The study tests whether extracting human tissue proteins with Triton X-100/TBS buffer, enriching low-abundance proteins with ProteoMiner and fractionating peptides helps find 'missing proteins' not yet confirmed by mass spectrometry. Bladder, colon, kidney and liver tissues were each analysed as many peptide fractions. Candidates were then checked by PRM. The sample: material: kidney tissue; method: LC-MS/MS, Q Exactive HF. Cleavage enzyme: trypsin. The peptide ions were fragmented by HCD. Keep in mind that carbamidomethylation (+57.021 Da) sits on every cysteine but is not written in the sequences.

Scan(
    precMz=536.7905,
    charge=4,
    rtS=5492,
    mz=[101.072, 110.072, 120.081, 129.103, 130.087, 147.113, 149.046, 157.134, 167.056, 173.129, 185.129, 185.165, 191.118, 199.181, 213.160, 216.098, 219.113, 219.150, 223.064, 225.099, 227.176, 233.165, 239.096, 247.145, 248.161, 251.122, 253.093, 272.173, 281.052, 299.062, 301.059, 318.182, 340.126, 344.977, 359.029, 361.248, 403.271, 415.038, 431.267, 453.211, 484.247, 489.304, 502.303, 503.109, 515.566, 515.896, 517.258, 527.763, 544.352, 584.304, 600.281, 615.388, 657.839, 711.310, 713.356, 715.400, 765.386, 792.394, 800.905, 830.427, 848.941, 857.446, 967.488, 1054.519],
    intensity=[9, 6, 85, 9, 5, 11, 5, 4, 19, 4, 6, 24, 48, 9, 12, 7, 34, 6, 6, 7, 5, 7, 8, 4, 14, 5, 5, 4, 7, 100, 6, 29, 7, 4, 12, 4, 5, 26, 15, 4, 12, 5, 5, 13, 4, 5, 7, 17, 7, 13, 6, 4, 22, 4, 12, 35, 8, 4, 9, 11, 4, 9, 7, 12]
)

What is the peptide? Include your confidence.
  AFVILASQFLSHDPEQLTK (99%)

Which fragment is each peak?
120.081 is immonium F, 191.118 is a2, 715.400 is y6, 219.113 is b2, 318.182 is b3, 185.165 is internal VI-CO, 657.839 is y11²⁺, 527.763 is y9²⁺, 431.267 is b4, 248.161 is y2, 584.304 is y10²⁺, 484.247 is y8²⁺, 1054.519 is y9, 213.160 is internal VI, 713.356 is y12-NH3²⁺, 830.427 is y7, 147.113 is y1, 800.905 is y14²⁺, 857.446 is y15²⁺, 199.181 is internal IL-CO, 129.103 is y1-H2O, 101.072 is immonium Q, 765.386 is y13²⁺, 544.352 is b5, 216.098 is internal SQ, 967.488 is y8, 225.099 is internal SH, 340.126 is internal SHD, 110.072 is immonium H, 185.129 is internal LA, 219.150 is internal FV-CO, 253.093 is internal HD, 227.176 is internal IL, 130.087 is y1-NH3, 489.304 is y4, 403.271 is a4, 615.388 is b6, 453.211 is internal LSHD, 361.248 is y3, 157.134 is internal LA-CO, 848.941 is y15-NH3²⁺, 247.145 is internal FV, 792.394 is y14-NH3²⁺

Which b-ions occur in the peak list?
b2, b3, b4, b5 and b6.

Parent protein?
Acyl-coenzyme A synthetase ACSM2B, mitochondrial (ACSM2B, Q68CK6), residues 507 to 525.

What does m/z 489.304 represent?
At m/z 489.304 the ion is y4, which denotes the last 4 residues (QLTK), charge 1+.

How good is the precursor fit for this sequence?
Expected m/z 536.7901; deviation +0.7 ppm.